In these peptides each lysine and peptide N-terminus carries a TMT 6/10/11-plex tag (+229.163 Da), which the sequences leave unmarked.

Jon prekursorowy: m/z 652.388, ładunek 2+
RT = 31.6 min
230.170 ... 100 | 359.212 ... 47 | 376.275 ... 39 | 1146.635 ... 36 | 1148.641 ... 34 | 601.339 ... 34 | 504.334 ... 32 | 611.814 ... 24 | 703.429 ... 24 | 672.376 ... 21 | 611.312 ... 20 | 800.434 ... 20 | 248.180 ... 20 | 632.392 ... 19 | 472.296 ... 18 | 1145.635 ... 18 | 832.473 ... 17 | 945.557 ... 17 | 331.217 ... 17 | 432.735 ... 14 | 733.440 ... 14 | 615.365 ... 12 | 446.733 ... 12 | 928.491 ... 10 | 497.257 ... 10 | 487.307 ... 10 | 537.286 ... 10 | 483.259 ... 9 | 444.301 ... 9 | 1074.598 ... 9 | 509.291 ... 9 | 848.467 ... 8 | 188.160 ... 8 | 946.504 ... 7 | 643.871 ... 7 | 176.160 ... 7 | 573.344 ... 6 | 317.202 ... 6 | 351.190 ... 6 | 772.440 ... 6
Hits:
1. EIEAQQK, strong
Modified residues: only the fixed ones
Molecular formula: C51[13C]8H100N12[15N]2O18
Monoisotopic mass: 1302.7549 Da
Bond coverage: 6 of 6
Protein match: ATP synthase F(0) complex subunit e, mitochondrial (ATPsynE, O77134)
Taxon: Drosophila melanogaster
Order not shown by the fragments: none
Explained peaks:
* 230.170 = intact tag
* 331.217 = a1
* 359.212 = b1
* 376.275 = y1
* 444.301 = a2
* 472.296 = b2
* 487.307 = y2-NH3
* 504.334 = y2
* 573.344 = a3
* 601.339 = b3
* 615.365 = y3-NH3
* 632.392 = y3
* 643.871 = p-NH3^2
* 672.376 = b4
* 703.429 = y4
* 772.440 = a5
* 800.434 = b5
* 832.473 = y5
* 928.491 = b6
* 945.557 = y6

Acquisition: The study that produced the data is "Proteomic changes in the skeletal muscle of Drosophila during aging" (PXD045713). The origin of the sample is Drosophila melanogaster. Sample details: run type: fraction series; strain: w1118; material: thorax (skeletal muscle), male; mixed conditions: age 1 week and 8 weeks; fraction: 6. The digestion used trypsin. Instrument: Orbitrap Fusion; fragmentation: HCD.